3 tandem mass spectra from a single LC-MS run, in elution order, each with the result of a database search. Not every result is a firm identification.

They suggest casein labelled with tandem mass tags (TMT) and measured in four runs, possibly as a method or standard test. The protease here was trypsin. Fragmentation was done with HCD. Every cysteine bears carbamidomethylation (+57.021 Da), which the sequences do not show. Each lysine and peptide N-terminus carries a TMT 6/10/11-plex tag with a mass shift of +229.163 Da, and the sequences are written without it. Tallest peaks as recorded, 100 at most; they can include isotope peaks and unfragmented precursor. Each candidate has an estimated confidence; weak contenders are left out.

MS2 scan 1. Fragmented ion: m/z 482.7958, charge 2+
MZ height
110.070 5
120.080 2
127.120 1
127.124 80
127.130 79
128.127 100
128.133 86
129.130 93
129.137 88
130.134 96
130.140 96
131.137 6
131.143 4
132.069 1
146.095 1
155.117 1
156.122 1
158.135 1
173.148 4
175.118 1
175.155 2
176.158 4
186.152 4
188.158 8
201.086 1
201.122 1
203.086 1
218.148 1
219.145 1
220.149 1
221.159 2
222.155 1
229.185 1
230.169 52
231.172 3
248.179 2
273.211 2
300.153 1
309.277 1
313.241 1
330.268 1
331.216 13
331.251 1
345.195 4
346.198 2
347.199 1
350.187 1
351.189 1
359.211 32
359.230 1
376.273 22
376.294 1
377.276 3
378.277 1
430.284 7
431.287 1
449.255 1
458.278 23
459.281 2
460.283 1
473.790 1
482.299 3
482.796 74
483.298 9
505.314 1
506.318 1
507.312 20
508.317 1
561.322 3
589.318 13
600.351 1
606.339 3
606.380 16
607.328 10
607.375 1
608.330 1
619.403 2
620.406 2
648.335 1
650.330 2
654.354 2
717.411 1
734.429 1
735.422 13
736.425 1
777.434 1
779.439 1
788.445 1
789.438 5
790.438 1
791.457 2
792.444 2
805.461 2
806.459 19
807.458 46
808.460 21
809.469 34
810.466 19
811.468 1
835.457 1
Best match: none found
Precursor neutral mass: 963.577 Da

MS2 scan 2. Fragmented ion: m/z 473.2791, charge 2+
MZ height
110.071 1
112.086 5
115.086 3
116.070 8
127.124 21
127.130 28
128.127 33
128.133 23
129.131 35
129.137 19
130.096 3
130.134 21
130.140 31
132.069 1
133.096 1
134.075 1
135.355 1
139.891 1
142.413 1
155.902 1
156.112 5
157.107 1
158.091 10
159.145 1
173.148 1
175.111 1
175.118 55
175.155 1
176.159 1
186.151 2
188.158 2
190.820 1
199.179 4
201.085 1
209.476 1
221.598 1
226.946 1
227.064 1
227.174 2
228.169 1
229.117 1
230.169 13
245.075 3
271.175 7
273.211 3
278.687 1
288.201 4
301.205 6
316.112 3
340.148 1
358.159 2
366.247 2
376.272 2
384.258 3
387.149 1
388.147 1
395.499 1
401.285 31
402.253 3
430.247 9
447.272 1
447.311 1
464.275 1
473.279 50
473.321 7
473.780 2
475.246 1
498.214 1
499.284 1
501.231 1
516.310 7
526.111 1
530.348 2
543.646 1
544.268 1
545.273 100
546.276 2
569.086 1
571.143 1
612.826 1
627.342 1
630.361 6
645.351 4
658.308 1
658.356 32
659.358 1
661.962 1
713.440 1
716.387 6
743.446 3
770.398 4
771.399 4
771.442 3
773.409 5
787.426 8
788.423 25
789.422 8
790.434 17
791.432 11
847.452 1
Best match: not identified
Precursor neutral mass: 944.544 Da

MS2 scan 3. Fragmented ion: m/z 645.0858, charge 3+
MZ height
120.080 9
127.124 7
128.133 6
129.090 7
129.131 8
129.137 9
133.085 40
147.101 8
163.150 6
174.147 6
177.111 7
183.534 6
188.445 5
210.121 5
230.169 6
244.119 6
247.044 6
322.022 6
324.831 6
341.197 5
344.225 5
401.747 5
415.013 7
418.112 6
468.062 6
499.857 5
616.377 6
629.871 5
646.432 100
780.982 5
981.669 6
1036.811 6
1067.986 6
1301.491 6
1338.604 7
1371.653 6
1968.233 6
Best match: AKLPLGLLLHPFR [less likely]
Precursor neutral mass: 1932.236 Da
Fragment matches: imm F = 120.08, reporter ion = 127.12, reporter ion = 128.13, reporter ion = 129.13, reporter ion = 129.14, y3 2+ = 210.12, whole tag = 230.17, b5 = 981.67